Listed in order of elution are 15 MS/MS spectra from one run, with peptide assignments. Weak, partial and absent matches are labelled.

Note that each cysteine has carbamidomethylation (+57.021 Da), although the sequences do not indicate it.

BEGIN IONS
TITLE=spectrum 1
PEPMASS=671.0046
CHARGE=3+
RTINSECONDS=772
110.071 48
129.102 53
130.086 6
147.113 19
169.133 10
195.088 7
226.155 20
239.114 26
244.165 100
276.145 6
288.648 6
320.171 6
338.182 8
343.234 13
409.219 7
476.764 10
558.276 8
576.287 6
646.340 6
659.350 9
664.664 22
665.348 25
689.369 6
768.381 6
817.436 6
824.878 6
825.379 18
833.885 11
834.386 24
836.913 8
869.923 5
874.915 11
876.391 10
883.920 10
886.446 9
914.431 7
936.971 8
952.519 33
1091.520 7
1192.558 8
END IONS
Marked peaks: y1 = 147.113 | y2 = 244.165 | y3 = 343.234 | y6 = 646.340 | y8 = 876.391 | y10 = 1091.520 | y11 = 1192.558 | b2 = 239.114 | b3 = 338.182 | b5 = 576.287 | b5^2 = 288.648 | b6 = 689.369 | b7 = 817.436 | b7^2 = 409.219 | b15^2 = 833.885 | y1-18 = 129.102 | y1-17 = 130.086 | y2-18 = 226.155 | b3-18 = 320.171 | b5-18 = 558.276 | b15-18^2 = 824.878 | b15-17^2 = 825.379 | parent-17^3 = 664.664 | immonium H = 110.071 | b15^2 13C = 834.386
Proposed sequence: HTVHTIQTSKDDTSDVPK at M+2 99%
Modified residues: none
Chemical formula: C84H137N25O32
Residues whose order the peaks leave open: H1-T2, H4-T5, S9-K10, T13-D15

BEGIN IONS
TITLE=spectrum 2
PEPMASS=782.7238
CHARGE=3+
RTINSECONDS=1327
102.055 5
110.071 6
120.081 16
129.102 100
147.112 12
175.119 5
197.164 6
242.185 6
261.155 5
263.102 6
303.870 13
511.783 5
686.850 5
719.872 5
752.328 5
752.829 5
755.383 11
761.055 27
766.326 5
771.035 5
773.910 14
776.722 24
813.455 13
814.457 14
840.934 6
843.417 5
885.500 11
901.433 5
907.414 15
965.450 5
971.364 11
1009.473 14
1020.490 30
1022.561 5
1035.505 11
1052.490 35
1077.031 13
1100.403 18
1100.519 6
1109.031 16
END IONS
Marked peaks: y1 = 147.112 | y2 = 261.155 | y7 = 907.414 | y8 = 1035.505 | y14^2 = 901.433 | y15^2 = 965.450 | y17^2 = 1052.490 | y18^2 = 1109.031 | b2 = 242.185 | b8 = 885.500 | b9 = 1022.561 | b9^2 = 511.783 | b12^2 = 719.872 | b14^2 = 840.934 | y1-18 = 129.102 | y7-64 = 843.417 | y17-64^2 = 1020.490 | y18-64^2 = 1077.031 | y18-17^2 = 1100.519 | parent-64^3 = 761.055 | immonium E = 102.055 | immonium H = 110.071
Proposed sequence: KLSSQLVEHCQKLEEQM[Oxidation]NK at M+1 99%
Modified residues: oxidation on M17
Chemical formula: C97H165N29O34S2
Residues whose order the peaks leave open: L6-E8, C10-Q11, L13-E14, E15-M17

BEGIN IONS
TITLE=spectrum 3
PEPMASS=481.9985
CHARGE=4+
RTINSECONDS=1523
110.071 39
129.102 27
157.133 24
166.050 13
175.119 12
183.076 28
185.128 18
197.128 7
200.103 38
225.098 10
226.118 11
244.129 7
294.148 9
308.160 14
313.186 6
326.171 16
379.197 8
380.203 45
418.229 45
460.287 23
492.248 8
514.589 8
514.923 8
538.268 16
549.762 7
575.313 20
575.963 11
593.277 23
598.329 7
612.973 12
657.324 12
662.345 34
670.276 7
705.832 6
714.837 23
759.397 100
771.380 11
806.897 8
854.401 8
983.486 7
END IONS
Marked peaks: y1 = 175.119 | y4 = 460.287 | y5 = 575.313 | y6 = 662.345 | y7 = 759.397 | y7^2 = 380.203 | y9 = 983.486 | y9^2 = 492.248 | y10^2 = 549.762 | y11^2 = 593.277 | y12^2 = 657.324 | y13^2 = 714.837 | y14^2 = 771.380 | y14^3 = 514.589 | y15^2 = 806.897 | y15^3 = 538.268 | y16^3 = 575.963 | b2 = 200.103 | b3 = 313.186 | y13-18^2 = 705.832 | b2-17 = 183.076 | internal LA-28 = 157.133 | internal LA = 185.128 | internal SH = 225.098 | internal DK = 244.129 | immonium H = 110.071 | y14^3 13C = 514.923
Proposed sequence: AQLALDKSDSHPSDALTR 99%
Modified residues: none
Chemical formula: C80H133N25O30
Residues whose order the peaks leave open: A1-Q2, S10-H11, A15-T17

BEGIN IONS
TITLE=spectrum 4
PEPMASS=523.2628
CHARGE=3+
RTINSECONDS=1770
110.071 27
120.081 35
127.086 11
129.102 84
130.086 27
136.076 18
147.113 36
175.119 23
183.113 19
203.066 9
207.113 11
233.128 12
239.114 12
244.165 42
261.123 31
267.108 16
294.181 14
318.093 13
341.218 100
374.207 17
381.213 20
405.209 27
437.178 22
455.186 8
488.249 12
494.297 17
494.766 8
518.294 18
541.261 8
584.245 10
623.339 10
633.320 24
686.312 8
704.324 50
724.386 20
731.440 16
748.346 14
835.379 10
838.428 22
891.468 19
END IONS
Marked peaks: y1 = 147.113 | y2 = 294.181 | y3 = 381.213 | y4 = 494.297 | y5 = 623.339 | y6 = 724.386 | y7 = 838.428 | b2 = 267.108 | b4 = 455.186 | y1-18 = 129.102 | y1-17 = 130.086 | b4-18 = 437.178 | b5-18 = 584.245 | a2 = 239.114 | immonium H = 110.071 | immonium F = 120.081
Proposed sequence: [Formyl]-THSTFKNTEISFK 75%; THS[Formyl]TFKNTEISFK 5%; none of these 20%

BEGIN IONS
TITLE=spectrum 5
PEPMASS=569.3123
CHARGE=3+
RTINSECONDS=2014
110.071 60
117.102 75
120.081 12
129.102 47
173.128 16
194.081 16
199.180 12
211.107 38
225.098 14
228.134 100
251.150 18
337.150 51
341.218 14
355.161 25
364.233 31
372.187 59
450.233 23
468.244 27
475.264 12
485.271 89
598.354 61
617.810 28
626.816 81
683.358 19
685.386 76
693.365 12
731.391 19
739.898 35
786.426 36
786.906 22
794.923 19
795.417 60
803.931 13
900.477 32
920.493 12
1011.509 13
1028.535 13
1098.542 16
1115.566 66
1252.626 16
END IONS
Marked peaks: y3 = 372.187 | y4 = 485.271 | y5 = 598.354 | y6 = 685.386 | y8 = 900.477 | y9 = 1028.535 | y10 = 1115.566 | y11 = 1252.626 | y11^2 = 626.816 | y12^2 = 683.358 | y13^2 = 739.898 | y14^2 = 803.931 | b2 = 228.134 | b3 = 341.218 | b8 = 920.493 | y1-18 = 129.102 | y3-17 = 355.161 | y4-17 = 468.244 | y9-17 = 1011.509 | y10-17 = 1098.542 | y11-18^2 = 617.810 | y13-17^2 = 731.391 | y14-18^2 = 794.923 | y14-17^2 = 795.417 | b2-17 = 211.107 | internal HS = 225.098 | internal LH = 251.150 | internal LLH = 364.233 | immonium H = 110.071
Proposed sequence: VQLLHSQNTSLIN[Ammonia-loss]QK 55%; VQLLHSQNTSLINQ[Ammonia-loss]K 20%; none of these 25%

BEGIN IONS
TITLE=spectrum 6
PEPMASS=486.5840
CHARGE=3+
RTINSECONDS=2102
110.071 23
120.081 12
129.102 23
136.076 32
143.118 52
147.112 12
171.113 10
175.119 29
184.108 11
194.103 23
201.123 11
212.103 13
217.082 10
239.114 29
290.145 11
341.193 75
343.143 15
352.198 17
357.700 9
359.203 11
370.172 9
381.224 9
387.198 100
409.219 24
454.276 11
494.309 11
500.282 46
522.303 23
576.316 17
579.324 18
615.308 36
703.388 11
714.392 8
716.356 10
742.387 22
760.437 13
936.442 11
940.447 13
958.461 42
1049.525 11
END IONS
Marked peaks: y1 = 175.119 | y2 = 290.145 | y3 = 387.198 | y3^2 = 194.103 | y4 = 500.282 | y5 = 615.308 | y6 = 716.356 | y8 = 936.442 | y9 = 1049.525 | b2 = 171.113 | b4 = 409.219 | b5 = 522.303 | b6 = 579.324 | b7 = 742.387 | b9 = 958.461 | y3-17 = 370.172 | b9-18 = 940.447 | a2 = 143.118 | a4 = 381.224 | a5 = 494.309 | a7 = 714.392 | internal TD = 217.082 | internal TH = 239.114 | internal ITH = 352.198 | immonium H = 110.071 | immonium Y = 136.076
Proposed sequence: GITHIGYTDLPS[Formyl]R 90%
Modified residues: formylation on S12
Chemical formula: C64H100N18O21
Residues whose order the peaks leave open: G1-I2, T3-H4

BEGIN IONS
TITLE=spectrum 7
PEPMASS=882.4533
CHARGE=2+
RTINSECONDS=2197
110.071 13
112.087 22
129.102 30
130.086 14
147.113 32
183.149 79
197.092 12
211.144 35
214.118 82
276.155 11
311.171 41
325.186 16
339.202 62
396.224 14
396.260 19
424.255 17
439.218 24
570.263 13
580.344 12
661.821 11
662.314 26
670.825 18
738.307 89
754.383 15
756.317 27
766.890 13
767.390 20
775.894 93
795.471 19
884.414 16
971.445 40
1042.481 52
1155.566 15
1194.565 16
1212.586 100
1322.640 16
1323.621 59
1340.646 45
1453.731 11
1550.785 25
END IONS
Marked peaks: y1 = 147.113 | y2 = 276.155 | y3 = 439.218 | y5 = 756.317 | y6 = 884.414 | y7 = 971.445 | y8 = 1042.481 | y9 = 1155.566 | y10 = 1212.586 | y11 = 1340.646 | y11^2 = 670.825 | y12 = 1453.731 | y13 = 1550.785 | y13^2 = 775.894 | b2 = 214.118 | b3 = 311.171 | b4 = 424.255 | y1-18 = 129.102 | y1-17 = 130.086 | y5-18 = 738.307 | y11-18 = 1322.640 | y11-17 = 1323.621 | y11-18^2 = 661.821 | y11-17^2 = 662.314 | y13-18^2 = 766.890 | b2-17 = 197.092 | a4 = 396.260 | internal PI-28 = 183.149 | internal PI = 211.144 | internal NPI = 325.186 | internal PIQ = 339.202 | internal PIQG = 396.224 | internal PIQGLA = 580.344 | y13-18^2 13C = 767.390
Proposed sequence: VNPIQGLASKW[Oxidation]DYEK 75%; none of these 25%

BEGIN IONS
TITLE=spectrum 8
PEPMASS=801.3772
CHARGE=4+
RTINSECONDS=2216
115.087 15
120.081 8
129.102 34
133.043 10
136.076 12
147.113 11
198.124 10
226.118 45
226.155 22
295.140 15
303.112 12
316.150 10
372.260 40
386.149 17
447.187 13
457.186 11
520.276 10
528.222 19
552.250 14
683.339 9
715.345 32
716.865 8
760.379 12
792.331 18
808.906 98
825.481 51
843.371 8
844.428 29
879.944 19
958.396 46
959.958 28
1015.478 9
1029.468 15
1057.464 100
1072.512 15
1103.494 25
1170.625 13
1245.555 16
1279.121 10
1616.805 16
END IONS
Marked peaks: y1 = 147.113 | y3 = 372.260 | y7 = 825.481 | y10 = 1170.625 | y12^2 = 716.865 | y13^2 = 760.379 | y14 = 1616.805 | y14^2 = 808.906 | y15^2 = 844.428 | y16^2 = 879.944 | y17^2 = 959.958 | y19^2 = 1072.512 | y19^3 = 715.345 | b4 = 520.276 | b5 = 683.339 | b6 = 843.371 | b7 = 958.396 | b8 = 1057.464 | y1-18 = 129.102 | y18-17^2 = 1015.478 | a8 = 1029.468 | internal PQ-28 = 198.124 | internal PQ = 226.118 | internal KP = 226.155 | internal CAA = 303.112 | internal PQC = 386.149 | internal PSFD = 447.187 | internal PQCA = 457.186 | internal PQCAA = 528.222 | immonium F = 120.081 | immonium C(cam) = 133.043 | immonium Y = 136.076
Proposed sequence: KLYDYCDVPQCAAPSFDCGKPQVEPKK at M+2 99%
Modified residues: only the fixed ones
Chemical formula: C140H214N36O44S3
Residues whose order the peaks leave open: K1-D4, P9-Q10, F16-D17, C18-K20, P21-E24, P25-K26

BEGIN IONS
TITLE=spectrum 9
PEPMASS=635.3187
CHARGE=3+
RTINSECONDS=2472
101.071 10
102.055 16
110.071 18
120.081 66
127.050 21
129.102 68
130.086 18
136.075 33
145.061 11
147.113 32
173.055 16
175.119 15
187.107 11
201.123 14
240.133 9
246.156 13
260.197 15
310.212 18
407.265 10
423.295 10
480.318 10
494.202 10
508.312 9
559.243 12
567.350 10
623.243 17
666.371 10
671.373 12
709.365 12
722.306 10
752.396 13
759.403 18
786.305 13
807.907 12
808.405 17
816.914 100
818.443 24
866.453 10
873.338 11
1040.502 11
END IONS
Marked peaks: y1 = 147.113 | y2 = 260.197 | y3 = 407.265 | y4 = 508.312 | y5 = 671.373 | y6 = 818.443 | y10^2 = 666.371 | y12^2 = 759.403 | y13^2 = 816.914 | y14^2 = 866.453 | b2 = 173.055 | y1-18 = 129.102 | y1-17 = 130.086 | y13-18^2 = 807.907 | y13-17^2 = 808.405 | a2 = 145.061 | immonium Q = 101.071 | immonium E = 102.055 | immonium F = 120.081 | immonium Y = 136.075
Proposed sequence: GDVN[Deamidated]GEKEQKFYTFLK 90%
Modified residues: deamidation on N4
Chemical formula: C87H130N20O28
Residues whose order the peaks leave open: G1-D2, G5-E6, K7-K10

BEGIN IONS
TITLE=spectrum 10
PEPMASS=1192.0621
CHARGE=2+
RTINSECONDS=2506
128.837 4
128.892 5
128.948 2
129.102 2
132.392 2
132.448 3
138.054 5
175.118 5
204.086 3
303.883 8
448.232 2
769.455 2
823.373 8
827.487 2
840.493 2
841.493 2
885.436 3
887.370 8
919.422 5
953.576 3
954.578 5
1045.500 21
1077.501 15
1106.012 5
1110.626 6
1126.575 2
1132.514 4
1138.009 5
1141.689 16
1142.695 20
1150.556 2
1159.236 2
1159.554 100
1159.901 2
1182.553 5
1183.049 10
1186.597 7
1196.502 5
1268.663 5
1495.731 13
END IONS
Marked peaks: y1 = 175.118 | y3 = 448.232 | y6 = 887.370 | y9 = 1196.502 | y18^2 = 1077.501 | b8 = 885.436 | b11 = 1186.597 | b14 = 1495.731 | y6-64 = 823.373 | y18-64^2 = 1045.500 | parent-64^2 = 1159.554 | parent-18^2 = 1182.553 | parent-18^2 13C = 1183.049
Proposed sequence: LDGNRISETSLPPDM[Oxidation]YECLR at M+1 90%
Modified residues: oxidation on M15
Chemical formula: C99H160N28O36S2
Residues whose order the peaks leave open: L1-D2, G3-E8, T9-L11, P12-D14, M15-E17, C18-L19

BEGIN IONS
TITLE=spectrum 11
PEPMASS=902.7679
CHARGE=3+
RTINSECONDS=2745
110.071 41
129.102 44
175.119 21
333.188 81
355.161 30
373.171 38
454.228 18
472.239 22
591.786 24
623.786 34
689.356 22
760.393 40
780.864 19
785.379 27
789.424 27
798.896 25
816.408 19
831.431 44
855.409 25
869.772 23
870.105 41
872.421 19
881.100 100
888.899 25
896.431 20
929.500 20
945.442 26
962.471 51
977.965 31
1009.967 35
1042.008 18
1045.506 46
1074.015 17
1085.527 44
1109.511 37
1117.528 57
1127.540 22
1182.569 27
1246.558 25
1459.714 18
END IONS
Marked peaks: y1 = 175.119 | y3 = 333.188 | y7 = 689.356 | y8 = 760.393 | y9 = 831.431 | y10 = 962.471 | y11 = 1109.511 | y12 = 1246.558 | y12^2 = 623.786 | y15^2 = 780.864 | y17^2 = 888.899 | y18^2 = 945.442 | y19^2 = 1009.967 | y20^2 = 1074.015 | y21^2 = 1117.528 | b4 = 373.171 | b5 = 472.239 | b8 = 816.408 | b9 = 929.500 | b14 = 1459.714 | b15^2 = 798.896 | b16^2 = 872.421 | y11-64 = 1045.506 | y12-64 = 1182.569 | y12-64^2 = 591.786 | y19-64^2 = 977.965 | y20-64^2 = 1042.008 | y21-64^2 = 1085.527 | b4-18 = 355.161 | b5-18 = 454.228 | parent-64^3 = 881.100 | parent-18^3 = 896.431 | immonium H = 110.071
Proposed sequence: AATEVSKELSESQVHM[Oxidation]MAAAVADGTR at M+1 99%
Modified residues: oxidation on M16
Chemical formula: C110H185N33O42S2
Residues whose order the peaks leave open: A1-E4, S10-E11, S12-V14, A20-D23, G24-T25

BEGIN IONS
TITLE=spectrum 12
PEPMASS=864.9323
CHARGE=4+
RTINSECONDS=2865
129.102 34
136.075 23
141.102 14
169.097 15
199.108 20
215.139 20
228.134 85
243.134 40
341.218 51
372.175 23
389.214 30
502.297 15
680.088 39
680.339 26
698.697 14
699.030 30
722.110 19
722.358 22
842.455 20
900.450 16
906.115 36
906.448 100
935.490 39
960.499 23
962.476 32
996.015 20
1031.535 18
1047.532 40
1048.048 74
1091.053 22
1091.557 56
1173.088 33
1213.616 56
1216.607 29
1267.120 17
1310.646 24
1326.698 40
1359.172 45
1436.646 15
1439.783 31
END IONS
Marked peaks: y12 = 1326.698 | y19^2 = 1047.532 | y19^3 = 698.697 | y20^2 = 1091.053 | y25^3 = 906.115 | b2 = 243.134 | b3 = 372.175 | a2 = 215.139 | immonium Y = 136.075 | y19^3 13C = 699.030 | y25^3 13C = 906.448 | y20^2 13C = 1091.557
Proposed sequence: LEEPTPAPSTSYSPQADSLRTPSTEAAHIMLR at M+3 45%; LEEPTPAPSTSYSPQ[Deamidated]ADSLRTPSTEAAHIMLR at M+2 15%; none of these 40%

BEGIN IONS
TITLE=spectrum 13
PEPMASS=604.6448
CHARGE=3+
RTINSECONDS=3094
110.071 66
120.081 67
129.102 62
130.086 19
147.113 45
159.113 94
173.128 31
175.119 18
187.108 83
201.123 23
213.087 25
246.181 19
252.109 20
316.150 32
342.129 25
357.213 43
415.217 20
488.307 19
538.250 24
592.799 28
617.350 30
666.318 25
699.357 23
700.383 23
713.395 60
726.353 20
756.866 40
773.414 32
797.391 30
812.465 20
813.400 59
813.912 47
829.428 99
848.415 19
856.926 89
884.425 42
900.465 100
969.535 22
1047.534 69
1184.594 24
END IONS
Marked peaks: y1 = 147.113 | y2 = 246.181 | y4 = 488.307 | y5 = 617.350 | y7 = 829.428 | y8 = 900.465 | y9 = 1047.534 | y10 = 1184.594 | y10^2 = 592.799 | y12^2 = 699.357 | y13^2 = 756.866 | y15^2 = 856.926 | b2 = 187.108 | b4 = 415.217 | y1-18 = 129.102 | y1-17 = 130.086 | y3-18 = 357.213 | y15-17^2 = 848.415 | a2 = 159.113 | internal SL-28 = 173.128 | internal SL = 201.123 | internal PD = 213.087 | internal NH = 252.109 | internal SLD = 316.150 | internal PDE = 342.129 | immonium H = 110.071 | immonium F = 120.081
Proposed sequence: VSLDVNHFAPDELT[Formyl]VK 90%
Modified residues: formylation on T14
Chemical formula: C81H126N20O27
Residues whose order the peaks leave open: V5-N6, P10-D11, L13-T14

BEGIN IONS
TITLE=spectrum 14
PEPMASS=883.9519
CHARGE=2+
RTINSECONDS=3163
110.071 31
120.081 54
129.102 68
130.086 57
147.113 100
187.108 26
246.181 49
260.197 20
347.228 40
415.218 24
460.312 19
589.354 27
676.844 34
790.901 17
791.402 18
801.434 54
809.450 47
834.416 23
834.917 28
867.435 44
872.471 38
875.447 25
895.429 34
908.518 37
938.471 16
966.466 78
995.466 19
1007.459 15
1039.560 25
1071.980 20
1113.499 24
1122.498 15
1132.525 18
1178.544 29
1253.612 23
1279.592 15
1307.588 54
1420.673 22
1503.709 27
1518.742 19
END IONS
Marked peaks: y1 = 147.113 | y2 = 246.181 | y3 = 347.228 | y4 = 460.312 | y5 = 589.354 | y7 = 801.434 | y8 = 872.471 | y11 = 1253.612 | y12^2 = 676.844 | y14^2 = 790.901 | y15^2 = 834.416 | b2 = 187.108 | b4 = 415.218 | b8 = 895.429 | b9 = 966.466 | b11 = 1178.544 | b12 = 1307.588 | b13 = 1420.673 | y1-18 = 129.102 | y1-17 = 130.086 | b14-18 = 1503.709 | a8 = 867.435 | a9 = 938.471 | a12 = 1279.592 | immonium H = 110.071 | immonium F = 120.081 | y14^2 13C = 791.402 | y15^2 13C = 834.917
Proposed sequence: VSLDVN[Ammonia-loss]HFAPDELTVK 70%; none of these 30%

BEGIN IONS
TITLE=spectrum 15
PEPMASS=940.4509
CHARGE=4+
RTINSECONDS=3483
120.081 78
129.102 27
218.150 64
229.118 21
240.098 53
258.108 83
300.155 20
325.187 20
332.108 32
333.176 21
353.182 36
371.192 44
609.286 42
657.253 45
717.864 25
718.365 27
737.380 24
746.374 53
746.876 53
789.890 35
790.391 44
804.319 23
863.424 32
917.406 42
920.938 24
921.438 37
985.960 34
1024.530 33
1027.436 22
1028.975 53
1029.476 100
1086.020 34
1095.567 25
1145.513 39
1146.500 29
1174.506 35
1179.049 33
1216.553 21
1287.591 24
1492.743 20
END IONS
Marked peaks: y2 = 218.150 | y3 = 333.176 | y5 = 609.286 | y6 = 737.380 | y9 = 1024.530 | y10 = 1095.567 | y13^2 = 717.864 | y14^2 = 746.374 | y15^2 = 789.890 | y16^2 = 863.424 | y17^2 = 920.938 | y19^2 = 1028.975 | b2 = 258.108 | b3 = 371.192 | b9 = 1027.436 | b10 = 1174.506 | b11 = 1287.591 | y1-18 = 129.102 | b2-18 = 240.098 | b3-18 = 353.182 | internal LD = 229.118 | internal LDA = 300.155 | internal SED = 332.108 | internal PPMSED = 657.253 | immonium F = 120.081 | y13^2 13C = 718.365 | y14^2 13C = 746.876 | y15^2 13C = 790.391 | y17^2 13C = 921.438 | y19^2 13C = 1029.476
Proposed sequence: EQLPPMSEDFLLDALSEDFSGPQNASSLKFEDAK at M+3 99%
Modified residues: none
Chemical formula: C165H251N39O59S
Residues whose order the peaks leave open: E1-Q2, P4-D9, L12-L15, S16-E17, P22-N24, S26-L28, F30-E31, A33-K34

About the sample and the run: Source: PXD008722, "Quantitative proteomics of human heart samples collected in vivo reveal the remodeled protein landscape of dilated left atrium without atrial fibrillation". Sample organism: Homo sapiens. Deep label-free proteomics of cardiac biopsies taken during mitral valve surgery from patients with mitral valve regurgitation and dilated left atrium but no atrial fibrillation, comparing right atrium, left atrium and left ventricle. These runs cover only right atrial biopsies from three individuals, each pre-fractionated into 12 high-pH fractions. Experimental condition: material: right atrium biopsy; clinical group: mitral valve regurgitation; fraction: 4. Proteolysis: trypsin. Mass spectrometer: Q Exactive. Fragmentation method: HCD.